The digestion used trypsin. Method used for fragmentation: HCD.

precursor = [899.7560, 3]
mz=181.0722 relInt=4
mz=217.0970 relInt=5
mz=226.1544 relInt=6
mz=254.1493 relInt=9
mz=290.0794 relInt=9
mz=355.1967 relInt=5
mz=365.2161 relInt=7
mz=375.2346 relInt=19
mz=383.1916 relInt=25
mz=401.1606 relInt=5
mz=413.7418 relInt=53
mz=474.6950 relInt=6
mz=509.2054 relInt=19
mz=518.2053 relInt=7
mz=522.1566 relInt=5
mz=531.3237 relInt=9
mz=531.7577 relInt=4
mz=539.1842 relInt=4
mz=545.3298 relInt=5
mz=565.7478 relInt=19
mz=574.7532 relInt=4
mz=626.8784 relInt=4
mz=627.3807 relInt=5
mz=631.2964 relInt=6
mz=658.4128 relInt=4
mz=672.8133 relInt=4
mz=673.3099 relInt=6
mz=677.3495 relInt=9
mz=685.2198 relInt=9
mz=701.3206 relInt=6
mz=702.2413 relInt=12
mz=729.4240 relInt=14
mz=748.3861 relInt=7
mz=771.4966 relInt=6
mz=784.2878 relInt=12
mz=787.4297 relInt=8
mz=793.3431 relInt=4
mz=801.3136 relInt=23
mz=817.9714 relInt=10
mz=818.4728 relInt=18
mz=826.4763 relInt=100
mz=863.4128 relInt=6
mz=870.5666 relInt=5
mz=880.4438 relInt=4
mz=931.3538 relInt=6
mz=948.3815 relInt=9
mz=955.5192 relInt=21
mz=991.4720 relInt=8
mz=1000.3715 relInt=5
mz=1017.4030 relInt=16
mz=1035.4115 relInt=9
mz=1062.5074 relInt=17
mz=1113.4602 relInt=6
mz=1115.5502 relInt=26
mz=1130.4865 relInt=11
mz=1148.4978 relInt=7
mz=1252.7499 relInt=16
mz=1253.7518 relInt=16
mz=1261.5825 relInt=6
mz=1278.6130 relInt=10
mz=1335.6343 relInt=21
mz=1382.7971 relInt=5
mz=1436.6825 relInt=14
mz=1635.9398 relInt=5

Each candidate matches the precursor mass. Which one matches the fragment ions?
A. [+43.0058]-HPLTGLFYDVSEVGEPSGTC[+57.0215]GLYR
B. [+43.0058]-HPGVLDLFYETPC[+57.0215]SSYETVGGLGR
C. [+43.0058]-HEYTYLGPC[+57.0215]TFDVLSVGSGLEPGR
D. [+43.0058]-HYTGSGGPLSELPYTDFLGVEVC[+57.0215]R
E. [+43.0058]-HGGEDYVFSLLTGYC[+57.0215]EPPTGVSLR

[+43.0058]-HGGEDYVFSLLTGYC[+57.0215]EPPTGVSLR, choice E. Looking at matched b and y ions, we get 1 for A, 2 for B, 2 for C, 1 for D and 23 for E.

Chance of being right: 99%
Fragment annotation: y3 = 375.2346 | y5 = 531.3237 | y7 = 729.4240 | y7++ = 365.2161 | y8 = 826.4763 | y8++ = 413.7418 | y9 = 955.5192 | y10 = 1115.5502 | y11 = 1278.6130 | y12 = 1335.6343 | y13 = 1436.6825 | b1 = 181.0722 | b5 = 539.1842 | b6 = 702.2413 | b7 = 801.3136 | b7++ = 401.1606 | b8 = 948.3815 | b8++ = 474.6950 | b9 = 1035.4115 | b10 = 1148.4978 | b10++ = 574.7532 | b11 = 1261.5825 | b11++ = 631.2964 | b9-H2O = 1017.4030 | b9-H2O++ = 509.2054 | b10-H2O = 1130.4865 | b10-H2O++ = 565.7478 | b12-H2O++ = 672.8133 | b13-H2O++ = 701.3206 | internal C[+57.0215]E = 290.0794 | internal PTGV = 355.1967 | b12-H2O++ 13C = 673.3099